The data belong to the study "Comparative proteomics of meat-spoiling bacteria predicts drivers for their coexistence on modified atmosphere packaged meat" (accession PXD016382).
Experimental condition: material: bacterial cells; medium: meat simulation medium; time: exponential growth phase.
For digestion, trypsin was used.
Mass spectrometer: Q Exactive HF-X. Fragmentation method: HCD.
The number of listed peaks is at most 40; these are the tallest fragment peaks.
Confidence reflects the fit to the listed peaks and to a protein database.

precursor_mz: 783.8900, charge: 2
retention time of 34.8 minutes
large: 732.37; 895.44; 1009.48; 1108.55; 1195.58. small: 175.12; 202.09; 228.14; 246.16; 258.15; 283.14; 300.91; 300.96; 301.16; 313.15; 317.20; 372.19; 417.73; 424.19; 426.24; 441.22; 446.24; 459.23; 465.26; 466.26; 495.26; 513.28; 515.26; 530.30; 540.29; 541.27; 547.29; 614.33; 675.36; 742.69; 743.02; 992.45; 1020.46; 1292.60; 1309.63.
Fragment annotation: 175.12 (y1) | 202.09 (int NS) | 228.14 (int IN) | 246.16 (y2) | 258.15 (b3) | 283.14 (int NSV-H2O) | 301.16 (int NSV) | 317.20 (y3) | 372.19 (b4) | 441.22 (b5-H2O) | 446.24 (y4) | 459.23 (b5) | 540.29 (b6-H2O) | 541.27 (b6-NH3) | 547.29 (y5) | 675.36 (y6) | 732.37 (y7) | 895.44 (y8) | 992.45 (y9-NH3) | 1009.48 (y9) | 1108.55 (y10) | 1195.58 (y11) | 1292.60 (y12-NH3) | 1309.63 (y12)
First choice: SGINSVNYGQTEAAR - firm, 99%
Mods: none; Molecular formula: C64H103N21O25; Theoretical neutral mass: 1565.7434 Da; Precursor mass error: +14.1 ppm; Share of listed intensity explained: 80%; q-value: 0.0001; Neutral mass: 1565.765 Da; Residues the ladder does not order: S1-I3